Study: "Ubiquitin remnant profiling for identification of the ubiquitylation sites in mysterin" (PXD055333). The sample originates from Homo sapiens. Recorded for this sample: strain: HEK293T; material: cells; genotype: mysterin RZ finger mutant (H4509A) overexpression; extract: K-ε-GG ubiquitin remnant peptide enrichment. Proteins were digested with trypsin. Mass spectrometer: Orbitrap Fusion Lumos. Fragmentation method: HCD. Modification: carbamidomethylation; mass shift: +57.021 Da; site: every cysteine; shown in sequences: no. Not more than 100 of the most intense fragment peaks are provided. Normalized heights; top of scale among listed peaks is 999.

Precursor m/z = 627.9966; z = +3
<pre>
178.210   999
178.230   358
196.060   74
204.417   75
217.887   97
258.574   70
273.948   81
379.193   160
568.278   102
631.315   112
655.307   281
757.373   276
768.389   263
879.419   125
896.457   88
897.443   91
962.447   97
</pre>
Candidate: KIMEEK(+114.04)IQISGSNYK
Certainty: 75%
Alternative assignments: K(+114.04)IMEEKIQISGSNYK (confidence 15%)
The doubt is over which residue is modified.
Protein: E3 ubiquitin-protein ligase XIAP (XIAP, P98170); Neutral mass: 1880.968 Da
Fragment annotation (top candidate): 568.278 [y5], 631.315 [b5], 655.307 [y6], 768.389 [y7], 879.419 [y8-NH3], 896.457 [y8]